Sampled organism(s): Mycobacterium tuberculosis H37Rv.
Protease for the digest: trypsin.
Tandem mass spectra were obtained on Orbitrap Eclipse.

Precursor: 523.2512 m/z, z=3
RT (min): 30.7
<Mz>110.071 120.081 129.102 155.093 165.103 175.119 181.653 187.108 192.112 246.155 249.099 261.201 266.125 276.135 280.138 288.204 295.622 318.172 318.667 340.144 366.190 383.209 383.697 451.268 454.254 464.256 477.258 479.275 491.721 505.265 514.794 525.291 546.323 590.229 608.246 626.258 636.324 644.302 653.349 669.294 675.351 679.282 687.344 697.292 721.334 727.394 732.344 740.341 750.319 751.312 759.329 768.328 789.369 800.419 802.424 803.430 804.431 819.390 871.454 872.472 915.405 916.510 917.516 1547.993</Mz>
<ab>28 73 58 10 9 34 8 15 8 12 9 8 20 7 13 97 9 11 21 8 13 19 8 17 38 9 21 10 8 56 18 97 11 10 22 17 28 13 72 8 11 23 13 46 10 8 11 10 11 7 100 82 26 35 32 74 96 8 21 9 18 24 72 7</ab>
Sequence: HQGESSAAFQAAHAR
Match probability: 99%
Formula: C65H98N24O22
Calculated monoisotopic mass: 1566.7288 Da
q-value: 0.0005
Source protein: ESAT-6-like protein EsxG (esxG, O53692)
Protein's organism: Mycobacterium tuberculosis
Peak annotations:
| m/z | ion |
|---|---|
| 175.119 | y1 |
| 246.155 | y2 |
| 192.112 | y3²⁺ |
| 454.254 | y4 |
| 525.291 | y5 |
| 653.349 | y6 |
| 800.419 | y7 |
| 871.454 | y8 |
| 266.125 | b2 |
| 626.258 | b6 |
| 697.292 | b7 |
| 768.328 | b8 |
| 915.405 | b9 |
| 366.190 | y3-NH3 |
| 636.324 | y6-NH3 |
| 318.667 | y6-NH3²⁺ |
| 249.099 | b2-NH3 |
| 608.246 | b6-H2O |
| 679.282 | b7-H2O |
| 340.144 | b7-H2O²⁺ |
| 750.319 | b8-H2O |
| 751.312 | b8-NH3 |
| 669.294 | a7 |
| 276.135 | internal FQ |
| 110.071 | immonium H |
| 120.081 | immonium F |